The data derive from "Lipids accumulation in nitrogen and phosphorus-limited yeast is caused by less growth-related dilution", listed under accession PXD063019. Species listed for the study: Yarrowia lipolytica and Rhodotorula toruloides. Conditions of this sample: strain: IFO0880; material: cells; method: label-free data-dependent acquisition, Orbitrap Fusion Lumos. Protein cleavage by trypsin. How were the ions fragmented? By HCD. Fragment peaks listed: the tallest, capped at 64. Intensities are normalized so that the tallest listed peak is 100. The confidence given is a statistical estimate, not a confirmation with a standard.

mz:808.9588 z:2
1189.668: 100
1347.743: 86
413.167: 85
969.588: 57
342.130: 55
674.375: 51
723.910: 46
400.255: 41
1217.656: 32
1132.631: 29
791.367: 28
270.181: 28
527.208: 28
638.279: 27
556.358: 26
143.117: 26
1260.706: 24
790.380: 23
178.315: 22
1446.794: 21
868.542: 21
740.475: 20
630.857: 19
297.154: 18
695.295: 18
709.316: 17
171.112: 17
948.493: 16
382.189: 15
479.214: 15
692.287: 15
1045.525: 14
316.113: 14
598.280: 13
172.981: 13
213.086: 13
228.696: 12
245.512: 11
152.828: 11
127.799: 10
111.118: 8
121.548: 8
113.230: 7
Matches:
* GIVSAGYTQALRPGVK | confident
Calculated mass: 1615.9046 Da
Share of listed intensity explained: 57%
Bond coverage: 11 of 15
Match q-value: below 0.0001
Precursor neutral mass: 1615.903 Da
Termini: one end was not made by the enzyme
Interpreted peaks:
1189.668: 100 y11+
1347.743: 86 y13+
413.167: 85 n/a
969.588: 57 y9+
342.130: 55 n/a
674.375: 51 y13++
723.910: 46 y14++
400.255: 41 y4+
1217.656: 32 b12+
1132.631: 29 y10+
791.367: 28 n/a
270.181: 28 b3+
527.208: 28 n/a
638.279: 27 n/a
556.358: 26 y5+
143.117: 26 a2+
1260.706: 24 y12+
790.380: 23 n/a
178.315: 22 n/a
1446.794: 21 y14+
868.542: 21 y8+
740.475: 20 y7+
630.857: 19 y12++
297.154: 18 n/a
695.295: 18 n/a
709.316: 17 n/a
171.112: 17 b2+
948.493: 16 b10+
382.189: 15 n/a
479.214: 15 n/a
692.287: 15 n/a
1045.525: 14 n/a
316.113: 14 n/a
598.280: 13 n/a
172.981: 13 n/a
213.086: 13 n/a
228.696: 12 n/a
245.512: 11 n/a
152.828: 11 n/a
127.799: 10 n/a
111.118: 8 n/a
121.548: 8 n/a
113.230: 7 n/a